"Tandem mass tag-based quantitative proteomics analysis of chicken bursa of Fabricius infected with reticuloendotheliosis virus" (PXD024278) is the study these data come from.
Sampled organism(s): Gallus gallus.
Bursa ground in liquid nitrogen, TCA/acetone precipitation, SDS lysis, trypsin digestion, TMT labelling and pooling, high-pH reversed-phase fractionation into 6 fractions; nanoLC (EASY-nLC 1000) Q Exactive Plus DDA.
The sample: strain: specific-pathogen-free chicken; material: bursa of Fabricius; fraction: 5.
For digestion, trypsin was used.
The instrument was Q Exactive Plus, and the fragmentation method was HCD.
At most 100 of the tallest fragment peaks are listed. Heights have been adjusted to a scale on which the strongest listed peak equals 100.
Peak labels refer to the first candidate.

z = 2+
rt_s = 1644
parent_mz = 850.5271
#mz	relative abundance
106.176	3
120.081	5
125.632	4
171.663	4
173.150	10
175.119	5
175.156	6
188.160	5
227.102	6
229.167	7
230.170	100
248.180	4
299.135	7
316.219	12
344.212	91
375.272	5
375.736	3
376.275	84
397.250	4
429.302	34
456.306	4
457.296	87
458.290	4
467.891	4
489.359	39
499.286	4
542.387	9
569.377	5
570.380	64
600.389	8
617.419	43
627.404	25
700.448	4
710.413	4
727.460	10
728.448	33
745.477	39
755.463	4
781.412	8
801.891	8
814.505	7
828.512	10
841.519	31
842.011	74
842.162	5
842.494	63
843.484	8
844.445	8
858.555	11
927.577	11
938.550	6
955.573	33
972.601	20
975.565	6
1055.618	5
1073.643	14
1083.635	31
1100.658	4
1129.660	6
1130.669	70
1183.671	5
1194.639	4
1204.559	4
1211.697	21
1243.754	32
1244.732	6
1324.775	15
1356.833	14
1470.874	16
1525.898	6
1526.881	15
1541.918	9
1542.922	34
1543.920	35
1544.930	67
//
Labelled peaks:
376.275,y1
489.359,y2
617.419,y3
745.477,y4
858.555,y5
972.601,y6
1073.643,y7
1130.669,y8
1243.754,y9
1356.833,y10
344.212,b1
457.296,b2
570.380,b3
627.404,b4
728.448,b5
842.494,b6
955.573,b7
1083.635,b8
1211.697,b9
1324.775,b10
600.389,y3-NH3
727.460,y4-H2O
938.550,b7-NH3
316.219,a1
429.302,a2
542.387,a3
927.577,a7
841.519,prec-H2O^2
842.011,prec-NH3^2
230.170,cleaved tag
Shortlist:
#1 (tmt)-NLLGTNIQQLK(tmt) (confidence 0.99)
Error: -0.1 ppm
Bond coverage: 10 of 10
Taxon: Gallus gallus
Neutral mass: 1699.040 Da
Order not fixed by the main ion series: none